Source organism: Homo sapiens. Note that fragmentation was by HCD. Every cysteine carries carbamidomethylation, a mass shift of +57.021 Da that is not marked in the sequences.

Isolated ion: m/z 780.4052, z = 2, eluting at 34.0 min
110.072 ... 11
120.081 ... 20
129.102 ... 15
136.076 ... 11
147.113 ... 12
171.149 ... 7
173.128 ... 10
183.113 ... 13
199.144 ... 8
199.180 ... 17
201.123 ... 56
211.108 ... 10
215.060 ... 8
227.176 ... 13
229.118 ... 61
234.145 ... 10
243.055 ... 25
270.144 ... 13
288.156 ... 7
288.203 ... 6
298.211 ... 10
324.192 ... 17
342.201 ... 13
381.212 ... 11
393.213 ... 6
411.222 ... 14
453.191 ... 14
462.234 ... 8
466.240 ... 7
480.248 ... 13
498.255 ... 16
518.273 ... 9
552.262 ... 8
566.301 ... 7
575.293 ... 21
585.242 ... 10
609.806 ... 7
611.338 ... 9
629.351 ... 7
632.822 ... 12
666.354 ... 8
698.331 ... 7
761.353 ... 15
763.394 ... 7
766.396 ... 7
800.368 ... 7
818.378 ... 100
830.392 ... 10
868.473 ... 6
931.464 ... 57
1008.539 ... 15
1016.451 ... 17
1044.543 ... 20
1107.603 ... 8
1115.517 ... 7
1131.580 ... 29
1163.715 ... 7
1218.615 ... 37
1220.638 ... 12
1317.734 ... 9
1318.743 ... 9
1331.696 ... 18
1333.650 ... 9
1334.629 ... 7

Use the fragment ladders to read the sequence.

Neutral mass 1558.796 Da (precursor m/z 780.4052, 2+).

y ladder as read from the C-terminus, with water plus a proton (19.018) as the base:
y1 147.113: +128.095 = K
y2 234.145: +87.032 = S
y3 381.212: +147.067 = F
y4 518.273: +137.061 = H
y5 575.293: +57.020 = G
y ion 761.353: +186.060 = possibly W, or A + D, or E + G
y ion 818.378: +57.025 = G
y ion 931.464: +113.086 = L/I
y ion 1044.543: +113.079 = L/I
y ion 1131.580: +87.037 = S
y ion 1218.615: +87.035 = S
y ion 1331.696: +113.081 = L/I
MH+ - last y ion: 228.11 = possibly D + L/I, or E + V, or M + P

In the b series, reading runs from the N-terminus and begins at a proton (1.007):
b2 229.118: +228.111 = possibly D + L/I, or E + V, or M + P
b3 342.201: +113.083 = L/I
b ion 629.351: +287.150 = possibly M + R

From these steps alone: <gap 228.111>LSSLLG<gap 186.060>GHFSK. Each L may be isoleucine.

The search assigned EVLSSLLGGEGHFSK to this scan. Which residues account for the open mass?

The gap of 228.111 is EV, calculated 228.111.
The gap of 186.060 is GE, calculated 186.064.
Peptide mass: 1558.799 Da (calculated).

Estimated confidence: 0.99
What each peak is: 818.378: y8, 229.118: b2, 931.464: y9, 201.123: a2, 1218.615: y12, 1131.580: y11, 575.293: y5, 120.081: imm(F), 1044.543: y10, 1331.696: y13, 324.192: b3-H2O, 199.180: int(LL-CO), 498.255: b5-H2O, 761.353: y7, 129.102: y1-H2O, 411.222: b4-H2O, 227.176: int(LL), 342.201: b3, 270.144: int(LSS-H2O), 147.113: y1, 381.212: y3, 110.072: imm(H), 234.145: y2, 211.108: b2-H2O, 518.273: y4, 611.338: b6-H2O, 666.354: y13++, 466.240: y9++, 629.351: b6, 800.368: y8-H2O, 566.301: y11++, 609.806: y12++, 288.156: int(LSS)